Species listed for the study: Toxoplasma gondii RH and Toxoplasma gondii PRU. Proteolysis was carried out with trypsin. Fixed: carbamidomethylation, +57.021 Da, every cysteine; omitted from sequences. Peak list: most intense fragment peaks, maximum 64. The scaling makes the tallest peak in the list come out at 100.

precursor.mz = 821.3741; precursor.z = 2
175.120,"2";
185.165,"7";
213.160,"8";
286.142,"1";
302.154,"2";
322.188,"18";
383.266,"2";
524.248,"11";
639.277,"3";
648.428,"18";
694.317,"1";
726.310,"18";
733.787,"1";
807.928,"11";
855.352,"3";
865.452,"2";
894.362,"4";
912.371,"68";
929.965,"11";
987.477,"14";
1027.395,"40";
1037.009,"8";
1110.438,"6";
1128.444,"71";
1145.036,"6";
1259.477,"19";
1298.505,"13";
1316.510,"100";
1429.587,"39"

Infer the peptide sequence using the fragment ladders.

The precursor ion (m/z 821.3741, charge 2+) has a neutral mass of 1640.734 Da.

y ladder, starting at 19.018 for water plus a proton, read from the C-terminus:
y1 175.120: +156.102 = R
y2 322.188: +147.068 = F
y4 524.248: +202.060 = a gap that fits A + M, or D + S (order open)
y5 639.277: +115.029 = D
y6 726.310: +87.033 = S
y7 855.352: +129.042 = E
y8 912.371: +57.019 = G
y9 1027.395: +115.024 = D
y10 1128.444: +101.049 = T
y11 1259.477: +131.033 = M
y12 1316.510: +57.033 = G
y13 1429.587: +113.077 = L/I
From the last y ion up to MH+: 212.15 = a gap that fits L/I + V (order open)

From the N-terminus, the b series, with one proton (1.007) as its origin:
b2 213.160: +212.153 = a gap that fits L/I + V (order open)
b4 383.266: +170.106 = a gap that fits A + V, or G + L/I (order open)

Reading, N- to C-terminus: (212.153 Da)LGMTDGESD(202.060 Da)FR (unresolved stretches are given as masses). L = Leu or Ile.

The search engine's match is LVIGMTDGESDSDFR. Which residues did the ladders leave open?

212.153 Da is LV, whose residues add up to 212.152.
202.060 Da is SD, whose residues add up to 202.059.
Whole peptide: calculated 1640.735 Da, measured 1640.734.

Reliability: very strong
Fragment matches:
mz,ion
175.120,y1
185.165,a2
213.160,b2
302.154,internal IGM
322.188,y2
383.266,b4
524.248,y4
639.277,y5
726.310,y6
855.352,y7
894.362,y8-H2O
912.371,y8
1027.395,y9
1110.438,y10-H2O
1128.444,y10
1259.477,y11
1298.505,y12-H2O
1316.510,y12
1429.587,y13